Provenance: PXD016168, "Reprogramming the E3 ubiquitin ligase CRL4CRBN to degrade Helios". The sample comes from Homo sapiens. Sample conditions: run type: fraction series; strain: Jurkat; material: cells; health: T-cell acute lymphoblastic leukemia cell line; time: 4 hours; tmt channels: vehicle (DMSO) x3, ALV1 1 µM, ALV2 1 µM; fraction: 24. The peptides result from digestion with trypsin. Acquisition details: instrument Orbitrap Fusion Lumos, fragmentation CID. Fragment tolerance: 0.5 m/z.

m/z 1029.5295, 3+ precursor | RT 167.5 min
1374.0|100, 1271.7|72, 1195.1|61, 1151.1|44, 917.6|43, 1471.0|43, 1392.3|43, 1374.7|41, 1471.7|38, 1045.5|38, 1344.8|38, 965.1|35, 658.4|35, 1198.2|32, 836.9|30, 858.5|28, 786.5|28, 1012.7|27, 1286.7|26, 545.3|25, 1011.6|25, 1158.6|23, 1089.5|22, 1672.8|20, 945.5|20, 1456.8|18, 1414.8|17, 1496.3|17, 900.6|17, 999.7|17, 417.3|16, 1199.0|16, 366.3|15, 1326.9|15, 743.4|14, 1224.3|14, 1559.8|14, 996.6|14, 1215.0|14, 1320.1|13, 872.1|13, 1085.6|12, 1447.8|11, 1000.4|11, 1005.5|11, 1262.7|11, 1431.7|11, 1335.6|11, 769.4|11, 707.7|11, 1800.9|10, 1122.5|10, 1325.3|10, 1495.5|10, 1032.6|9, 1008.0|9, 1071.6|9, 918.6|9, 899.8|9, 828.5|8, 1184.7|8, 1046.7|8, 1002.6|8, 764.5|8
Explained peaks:
1271.7 → b23++
1151.1 → b21++
917.6 → y7
1392.3 → b25++
1045.5 → y8
1344.8 → b13
965.1 → b18++
658.4 → y5
836.9 → b16++
858.5 → b7
786.5 → y6
1012.7 → b19-H2O++
1286.7 → y10
545.3 → y4
1158.6 → y9
1089.5 → b10
1672.8 → b16
945.5 → b8
1456.8 → b26++
1414.8 → y11
999.7 → y17++
417.3 → y3
1326.9 → b24-H2O++
743.4 → b6
1559.8 → b15
872.1 → y14++
1085.6 → b20++
1447.8 → b26-H2O++
1262.7 → b23-H2O++
1431.7 → b14
1335.6 → b24++
769.4 → y6-NH3
1800.9 → b17
1032.6 → b9
1071.6 → y19++ or b10-H2O
918.6 → y7 isotope
1046.7 → y8 isotope
764.5 → y12++
Interpretation: (tmt)-SAGGQLN(deam)SSGPSASQLQQLQMQLQLER (0.95)
Modifications: a TMT 6/10/11-plex tag on the N-terminus and deamidation on N7; Chemical formula: C125[13C]4H217N38[15N]O46S; Calculated mass: 3085.5665 Da; Precursor error: +0.0 ppm; Intensity explained: 60%; Bond coverage: 19 of 26; Source protein: E3 ubiquitin-protein ligase KCMF1 (KCMF1, Q9P0J7); Position in protein: 212-238; Neutral mass: 3085.567 Da